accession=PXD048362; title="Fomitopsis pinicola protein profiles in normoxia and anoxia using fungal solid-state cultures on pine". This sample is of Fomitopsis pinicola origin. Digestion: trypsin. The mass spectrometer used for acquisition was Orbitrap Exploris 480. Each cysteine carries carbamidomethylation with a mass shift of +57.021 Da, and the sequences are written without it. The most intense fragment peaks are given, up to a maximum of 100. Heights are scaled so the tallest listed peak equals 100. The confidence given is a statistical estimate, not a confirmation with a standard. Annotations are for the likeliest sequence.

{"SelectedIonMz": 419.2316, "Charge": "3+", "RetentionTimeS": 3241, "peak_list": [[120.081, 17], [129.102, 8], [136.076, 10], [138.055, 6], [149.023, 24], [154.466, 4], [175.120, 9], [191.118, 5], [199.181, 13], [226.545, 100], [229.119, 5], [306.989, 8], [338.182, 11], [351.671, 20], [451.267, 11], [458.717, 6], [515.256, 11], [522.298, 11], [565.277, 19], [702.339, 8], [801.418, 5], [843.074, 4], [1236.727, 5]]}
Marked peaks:
351.67 y6 2+
565.28 y5
120.08 imm F
199.18 a2
515.26 y9 2+
175.12 y1
702.34 y6
458.72 y8 2+
Rank 1: ILLDVHGEFGR
Estimated probability: 0.99
Chemical formula: C57H90N16O16 | Precursor mass error: +0.7 ppm | Backbone bonds with an ion: 5 of 10 | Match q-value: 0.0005 | Residues the ladder does not order: D4-V5, G7-G10